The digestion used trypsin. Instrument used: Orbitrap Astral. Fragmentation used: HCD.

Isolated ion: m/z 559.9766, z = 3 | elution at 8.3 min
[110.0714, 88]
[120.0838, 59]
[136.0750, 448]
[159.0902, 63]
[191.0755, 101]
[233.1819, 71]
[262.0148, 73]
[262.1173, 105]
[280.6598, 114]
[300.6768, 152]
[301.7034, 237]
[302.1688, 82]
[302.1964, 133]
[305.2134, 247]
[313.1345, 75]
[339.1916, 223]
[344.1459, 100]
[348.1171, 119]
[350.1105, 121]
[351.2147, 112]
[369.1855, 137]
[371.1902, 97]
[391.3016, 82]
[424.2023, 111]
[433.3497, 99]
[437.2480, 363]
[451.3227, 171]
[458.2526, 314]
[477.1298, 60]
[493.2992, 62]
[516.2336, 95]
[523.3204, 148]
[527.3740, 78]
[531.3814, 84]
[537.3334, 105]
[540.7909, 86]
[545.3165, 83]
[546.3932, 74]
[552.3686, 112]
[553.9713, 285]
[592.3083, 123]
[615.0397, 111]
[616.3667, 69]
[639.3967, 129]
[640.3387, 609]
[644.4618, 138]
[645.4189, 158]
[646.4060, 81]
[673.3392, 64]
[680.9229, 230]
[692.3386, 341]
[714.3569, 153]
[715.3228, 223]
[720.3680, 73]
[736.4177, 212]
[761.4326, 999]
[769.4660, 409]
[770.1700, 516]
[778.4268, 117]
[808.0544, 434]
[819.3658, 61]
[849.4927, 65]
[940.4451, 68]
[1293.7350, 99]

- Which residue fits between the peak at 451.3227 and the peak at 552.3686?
  The difference is 101.0459, which corresponds to threonine (T), residue mass 101.0477.

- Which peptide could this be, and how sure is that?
  [TMTpro]-LIDDYDSTK[TMTpro]
Confidence in the match: almost certain
Not ruled out: none close

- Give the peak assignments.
  imm(Y) at 136.0750, tag ion at 305.2134, int(IDD) at 344.1459, y1 at 451.3227, b2 at 531.3814, y2 at 552.3686, precursor-H2O³⁺ at 553.9713, y3 at 639.3967, b3 at 646.4060, y4-H2O at 736.4177, b4 at 761.4326

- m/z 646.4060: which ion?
  Ion: b3. m/z: 646.4060. Corresponds to the first 3 residues (LID), charge 1+.

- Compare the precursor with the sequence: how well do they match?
  From the calculated m/z, 559.9779, an error of -2.3 ppm follows.